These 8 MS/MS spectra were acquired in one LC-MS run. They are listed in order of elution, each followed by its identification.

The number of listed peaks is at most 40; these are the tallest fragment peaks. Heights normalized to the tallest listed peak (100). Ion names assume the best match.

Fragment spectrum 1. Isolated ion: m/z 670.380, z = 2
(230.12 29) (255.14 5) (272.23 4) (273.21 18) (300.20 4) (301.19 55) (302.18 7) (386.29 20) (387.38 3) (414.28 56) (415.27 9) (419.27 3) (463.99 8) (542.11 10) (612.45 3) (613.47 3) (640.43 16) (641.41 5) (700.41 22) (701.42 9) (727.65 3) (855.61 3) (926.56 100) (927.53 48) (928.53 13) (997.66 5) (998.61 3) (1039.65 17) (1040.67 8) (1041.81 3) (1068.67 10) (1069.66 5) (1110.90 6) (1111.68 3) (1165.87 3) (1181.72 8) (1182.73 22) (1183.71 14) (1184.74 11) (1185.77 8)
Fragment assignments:
- 272.23: y2
- 700.41: y7
- 463.99: y9²⁺
- 1039.65: y10
- 301.19: b1
- 640.43: b4
- 727.65: b5
- 855.61: b6
- 997.66: b8
- 1068.67: b9
- 1165.87: b10
- 255.14: y2-NH3
- 273.21: a1
- 386.29: a2
- 612.45: a4
- 414.28: y4 or b2
- 926.56: y9 or b7
- 641.41: b4+i
- 701.42: y7+i
- 998.61: b8+i
- 1040.67: y10+i
- 1069.66: b9+i
Ranked matches:
1. (tmt)-AIPESQAAAPR (near certain, 99%)
PTMs: a TMT 6/10/11-plex tag on the N-terminus
Protein match: SET domain-containing protein (PECAL_6P00160, A0A8J2WRZ4)

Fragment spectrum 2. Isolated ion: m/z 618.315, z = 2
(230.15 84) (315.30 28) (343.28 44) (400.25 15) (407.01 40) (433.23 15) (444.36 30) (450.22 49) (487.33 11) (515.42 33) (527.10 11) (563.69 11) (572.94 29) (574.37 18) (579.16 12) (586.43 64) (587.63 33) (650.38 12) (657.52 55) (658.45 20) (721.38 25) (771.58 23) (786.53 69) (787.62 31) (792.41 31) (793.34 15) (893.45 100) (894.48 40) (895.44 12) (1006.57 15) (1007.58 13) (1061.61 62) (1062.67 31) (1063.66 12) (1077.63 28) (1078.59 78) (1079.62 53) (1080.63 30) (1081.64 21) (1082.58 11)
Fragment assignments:
- 450.22: y3
- 579.16: y4
- 650.38: y5
- 721.38: y6
- 792.41: y7
- 893.45: y8
- 343.28: b1
- 444.36: b2
- 515.42: b3
- 586.43: b4
- 657.52: b5
- 786.53: b6
- 1061.61: b8
- 433.23: y3-NH3
- 315.30: a1
- 487.33: a3
- 658.45: b5+i
- 787.62: b6+i
- 793.34: y7+i
- 894.48: y8+i
- 1062.67: b8+i
Ranked matches:
1. (tmt)-ITAAAEC(cam)DR (near certain, 99%)
PTMs: a TMT 6/10/11-plex tag on the N-terminus and carbamidomethylation on C7

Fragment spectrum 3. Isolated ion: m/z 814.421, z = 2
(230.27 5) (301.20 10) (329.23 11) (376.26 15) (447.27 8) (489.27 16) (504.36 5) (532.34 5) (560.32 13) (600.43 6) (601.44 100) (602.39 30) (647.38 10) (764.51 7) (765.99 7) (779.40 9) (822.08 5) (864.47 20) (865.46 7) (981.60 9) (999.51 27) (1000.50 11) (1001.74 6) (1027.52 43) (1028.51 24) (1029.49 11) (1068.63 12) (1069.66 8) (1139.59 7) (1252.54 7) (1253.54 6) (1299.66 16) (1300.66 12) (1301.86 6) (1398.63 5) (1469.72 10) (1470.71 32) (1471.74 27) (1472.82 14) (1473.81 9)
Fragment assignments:
- 376.26: y1
- 447.27: y2
- 504.36: y3
- 601.44: y4
- 764.51: y5
- 981.60: y7
- 1068.63: y8
- 1139.59: y9
- 1299.66: y10
- 329.23: b1
- 489.27: b2
- 560.32: b3
- 647.38: b4
- 864.47: b6
- 1027.52: b7
- 1252.54: b10
- 301.20: a1
- 532.34: a3
- 779.40: a5
- 999.51: a7
- 602.39: y4+i
- 865.46: b6+i
- 1028.51: b7+i
- 1069.66: y8+i
- 1253.54: b10+i
- 1300.66: y10+i
Ranked matches:
1. (tmt)-VC(cam)ASC(cam)GYPGAK(tmt) (near certain, 99%)
PTMs: a TMT 6/10/11-plex tag on the N-terminus, carbamidomethylation on C2, carbamidomethylation on C5 and a TMT 6/10/11-plex tag on K11

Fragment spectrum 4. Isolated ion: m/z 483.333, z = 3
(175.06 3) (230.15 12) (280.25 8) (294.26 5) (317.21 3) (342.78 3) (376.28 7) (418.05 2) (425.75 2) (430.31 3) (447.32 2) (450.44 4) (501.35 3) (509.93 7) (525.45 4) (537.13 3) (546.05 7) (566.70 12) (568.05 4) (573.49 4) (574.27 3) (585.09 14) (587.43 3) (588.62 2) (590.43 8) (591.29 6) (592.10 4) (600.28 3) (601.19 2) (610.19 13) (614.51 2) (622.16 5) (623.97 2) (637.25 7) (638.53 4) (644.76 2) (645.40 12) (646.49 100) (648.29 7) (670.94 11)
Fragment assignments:
- 376.28: y1
- 509.93: y5²⁺
- 566.70: y6²⁺
- 317.21: b1
- 430.31: b2
- 501.35: b3
- 614.51: b4
Ranked matches:
1. (tmt)-SIALTK(tmt)K(tmt) (very likely, 90%)
PTMs: a TMT 6/10/11-plex tag on the N-terminus, a TMT 6/10/11-plex tag on K6 and a TMT 6/10/11-plex tag on K7
Protein match: Mg-protoporphyrin IX chelatase (PECAL_2P21940, A0A8J2X0B4)

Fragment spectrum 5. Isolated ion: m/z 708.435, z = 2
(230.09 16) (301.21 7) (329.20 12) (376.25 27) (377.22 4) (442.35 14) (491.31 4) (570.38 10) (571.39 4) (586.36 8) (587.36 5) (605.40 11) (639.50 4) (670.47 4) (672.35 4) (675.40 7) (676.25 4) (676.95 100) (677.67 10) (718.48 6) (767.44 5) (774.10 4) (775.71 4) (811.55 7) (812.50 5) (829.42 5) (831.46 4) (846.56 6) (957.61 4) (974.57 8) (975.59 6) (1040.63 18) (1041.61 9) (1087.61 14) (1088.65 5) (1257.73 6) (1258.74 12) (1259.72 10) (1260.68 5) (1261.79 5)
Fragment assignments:
- 376.25: y1
- 491.31: y2
- 605.40: y3
- 718.48: y4
- 846.56: y5
- 974.57: y6
- 1087.61: y7
- 329.20: b1
- 442.35: b2
- 570.38: b3
- 811.55: b5
- 1040.63: b7
- 829.42: y5-NH3
- 957.61: y6-NH3
- 301.21: a1
- 670.47: a4
- 377.22: y1+i
- 571.39: b3+i
- 975.59: y6+i
- 1041.61: b7+i
- 1088.65: y7+i
Ranked matches:
1. (tmt)-VLQQINDK(tmt) (near certain, 99%)
PTMs: a TMT 6/10/11-plex tag on the N-terminus and a TMT 6/10/11-plex tag on K8
Protein match: isoleucine--tRNA ligase (PECAL_4P10830, A0A8J2SU92)

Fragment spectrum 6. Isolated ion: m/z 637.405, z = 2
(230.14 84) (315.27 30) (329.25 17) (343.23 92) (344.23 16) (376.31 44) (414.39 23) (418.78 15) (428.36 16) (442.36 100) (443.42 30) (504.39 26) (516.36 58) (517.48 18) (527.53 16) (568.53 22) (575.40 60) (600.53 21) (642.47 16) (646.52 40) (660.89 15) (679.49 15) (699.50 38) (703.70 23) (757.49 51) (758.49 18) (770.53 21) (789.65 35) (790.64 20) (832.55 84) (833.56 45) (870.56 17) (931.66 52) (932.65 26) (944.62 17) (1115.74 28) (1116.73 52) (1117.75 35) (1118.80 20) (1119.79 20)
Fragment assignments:
- 376.31: y1
- 504.39: y2
- 575.40: y3
- 646.52: y4
- 832.55: y5
- 931.66: y6
- 343.23: b1
- 442.36: b2
- 699.50: b4
- 770.53: b5
- 315.27: a1
- 414.39: a2
- 600.53: a3
- 870.56: a6
- 443.42: b2+i
- 833.56: y5+i
- 932.65: y6+i
Ranked matches:
1. (tmt)-LVWAAQK(tmt) (near certain, 99%)
PTMs: a TMT 6/10/11-plex tag on the N-terminus and a TMT 6/10/11-plex tag on K7
Protein match: DNA-directed RNA polymerase subunit (PECAL_4P12840, A0A8J2SW67)

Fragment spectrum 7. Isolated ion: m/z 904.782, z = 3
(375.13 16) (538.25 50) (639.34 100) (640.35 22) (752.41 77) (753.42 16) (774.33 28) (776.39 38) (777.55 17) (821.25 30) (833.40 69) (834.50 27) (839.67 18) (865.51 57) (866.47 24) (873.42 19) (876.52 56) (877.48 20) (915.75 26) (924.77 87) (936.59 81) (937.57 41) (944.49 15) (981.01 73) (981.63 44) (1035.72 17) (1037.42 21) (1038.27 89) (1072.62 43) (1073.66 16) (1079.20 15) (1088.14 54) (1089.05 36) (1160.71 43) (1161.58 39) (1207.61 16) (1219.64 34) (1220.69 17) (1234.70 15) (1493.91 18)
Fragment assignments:
- 375.13: y3
- 538.25: y4
- 639.34: y5
- 752.41: y6
- 865.51: y7
- 936.59: y8
- 1035.72: y9
- 1207.61: y11
- 1493.91: y14
- 821.25: y15²⁺
- 776.39: b6
- 833.40: b7
- 1072.62: b10
- 1219.64: b11
- 839.67: b16²⁺
- 924.77: b18²⁺
- 981.01: b19²⁺
- 1037.42: b20²⁺
- 1088.14: b21²⁺
- 915.75: b18-H2O²⁺
- 1079.20: b21-H2O²⁺
- 1160.71: b22-H2O²⁺
- 876.52: a8
- 640.35: y5+i
- 777.55: b6+i
- 834.50: b7+i
- 866.47: y7+i
- 937.57: y8+i
- 1073.66: b10+i
- 1220.69: b11+i
Ranked matches:
1. (tmt)-TATTGDGAPAFGNDGDVALLTYEAR (near certain, 99%)
PTMs: a TMT 6/10/11-plex tag on the N-terminus
Protein match: peptidylprolyl isomerase (PECAL_3P17630, A0A8J2SS86)

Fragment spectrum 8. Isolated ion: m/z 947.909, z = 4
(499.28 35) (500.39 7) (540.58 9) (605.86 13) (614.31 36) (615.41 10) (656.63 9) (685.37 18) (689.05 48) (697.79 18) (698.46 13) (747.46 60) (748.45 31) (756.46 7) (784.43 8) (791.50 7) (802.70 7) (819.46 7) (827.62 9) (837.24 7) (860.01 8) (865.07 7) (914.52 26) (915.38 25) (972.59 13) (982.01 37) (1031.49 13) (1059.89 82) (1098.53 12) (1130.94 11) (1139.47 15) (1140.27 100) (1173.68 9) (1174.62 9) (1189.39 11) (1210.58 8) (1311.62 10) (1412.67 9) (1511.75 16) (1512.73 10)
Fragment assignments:
- 499.28: y5
- 614.31: y6
- 685.37: y7
- 784.43: y8
- 1173.68: y12
- 1059.89: y21²⁺
- 1139.47: y22²⁺
- 1189.39: y23²⁺
- 1210.58: b8
- 605.86: b8²⁺
- 1311.62: b9
- 1412.67: b10
- 1511.75: b11
- 756.46: b11²⁺
- 865.07: b13²⁺
- 914.52: b14²⁺
- 1098.53: y11-H2O
- 972.59: y19-H2O²⁺
- 1130.94: y22-NH3²⁺ or y22-H2O²⁺
- 500.39: y5+i
- 615.41: y6+i
- 1512.73: b11+i
Ranked matches:
1. (tmt)-WSVC(cam)SDDMTTVC(cam)GVDEDC(cam)PATGATC(cam)VADPLGGR (very likely, 90%)
PTMs: a TMT 6/10/11-plex tag on the N-terminus, carbamidomethylation on C4, carbamidomethylation on C12, carbamidomethylation on C18 and carbamidomethylation on C25

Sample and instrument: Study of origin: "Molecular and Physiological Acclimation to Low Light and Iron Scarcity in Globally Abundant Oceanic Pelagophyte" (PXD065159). Taxon: Pelagomonas calceolata. Sample details: strain: CCMP1756; material: cells; medium: Aquil synthetic seawater; mixed conditions: iron replete, deplete and resupply at high and low light, day and night, plus pooled reference; fraction: 3. The protein sample was treated with trypsin for digestion. MS2 spectra: CID, acquired on LTQ Orbitrap Velos. Fragments were measured at unit resolution, so match them within 0.5 m/z.